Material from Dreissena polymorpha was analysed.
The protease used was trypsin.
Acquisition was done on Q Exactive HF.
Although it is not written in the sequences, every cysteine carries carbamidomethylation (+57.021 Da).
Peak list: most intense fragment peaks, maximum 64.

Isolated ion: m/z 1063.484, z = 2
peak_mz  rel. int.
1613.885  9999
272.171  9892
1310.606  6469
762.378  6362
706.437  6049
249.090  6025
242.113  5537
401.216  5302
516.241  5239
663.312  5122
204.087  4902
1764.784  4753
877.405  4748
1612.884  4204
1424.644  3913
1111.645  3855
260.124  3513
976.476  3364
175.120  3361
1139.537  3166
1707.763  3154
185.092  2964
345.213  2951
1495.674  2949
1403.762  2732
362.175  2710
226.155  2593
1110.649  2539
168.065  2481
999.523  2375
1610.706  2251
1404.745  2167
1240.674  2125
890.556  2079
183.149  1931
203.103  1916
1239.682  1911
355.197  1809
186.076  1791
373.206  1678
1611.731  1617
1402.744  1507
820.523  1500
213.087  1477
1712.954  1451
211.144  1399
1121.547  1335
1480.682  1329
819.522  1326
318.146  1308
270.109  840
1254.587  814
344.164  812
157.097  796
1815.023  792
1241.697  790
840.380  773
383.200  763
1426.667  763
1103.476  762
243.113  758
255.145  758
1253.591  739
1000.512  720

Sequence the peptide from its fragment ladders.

The precursor m/z of 1063.484 at charge 2+ translates to a neutral mass of 2124.953 Da.

y series, read from the C-terminus, starting from water plus a proton (19.018):
y1 175.120: +156.102 = R
y2 272.171: +97.051 = P
y3 401.216: +129.045 = E
y5 663.312: +262.096 = tentatively D + F, or M + M, order unknown
y6 762.378: +99.066 = V
y7 877.405: +115.027 = D
y8 976.476: +99.071 = V
y9 1139.537: +163.061 = Y
y10 1253.591: +114.054 = N
y11 1310.606: +57.015 = G
y12 1424.644: +114.038 = N
y13 1495.674: +71.030 = A
y15 1707.763: +212.089 = tentatively D + P, order unknown
y16 1764.784: +57.021 = G
Gap from the last y ion to MH+: 361.18 = an unresolved gap

The b ions, taken from the N-terminus, build up from a proton (1.007):
b2 249.090: +248.083 = tentatively M(+15.99) + T, order unknown
b3 362.175: +113.085 = L/I
b5 516.241: +154.066 = tentatively G + P, order unknown
b 1610.706: +1094.465 = an unresolved gap

Given the precursor mass, the b ion at 516.241 and the y ion at 1707.763 break bonds that are 97.04 apart: P
Given the precursor mass, the b ion at 516.241 and the y ion at 1495.674 break bonds that are 115.05 apart: D
Given the precursor mass, the b ion at 1610.706 and the y ion at 663.312 break bonds that are 147.05 apart: F
Given the precursor mass, the b ion at 1610.706 and the y ion at 401.216 break bonds that are 115.05 apart: D

Partial sequence: <gap 248.083>LGPDANGNYVDVFDEPR. Each L may be isoleucine.

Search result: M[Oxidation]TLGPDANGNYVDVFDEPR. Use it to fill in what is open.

The gap of 248.083 is M[Oxidation]T, calculated 248.083.
Its calculated mass is 2124.942 Da, and the precursor gives 2124.953.

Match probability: 99%
Annotated peaks:
y2 272.171
y11 1310.606
y6 762.378
b2 249.090
y3 401.216
b5 516.241
y5 663.312
y16 1764.784
y7 877.405
y12 1424.644
y8 976.476
y1 175.120
y9 1139.537
y15 1707.763
b2-CH4SO 185.092
y13 1495.674
b3 362.175
b15 1610.706
b4-CH4SO 355.197
internal-PD 213.087
internal-GPD 270.109
y10 isotope 1254.587
b3-H2O 344.164
y3-H2O 383.200
y2-NH3 255.145
y10 1253.591
Looks chimeric with: TTGIVM[Oxidation]DSGDGVSHTVPIYEGYALPHAILR, charge 3, m/z 1062.53; its peaks: b2 203.103, b3 260.124, b4 373.206, y6 706.437, y7 819.522, y8 890.556, y10 1110.649, y11 1239.682, y12 1402.744, y14 1612.884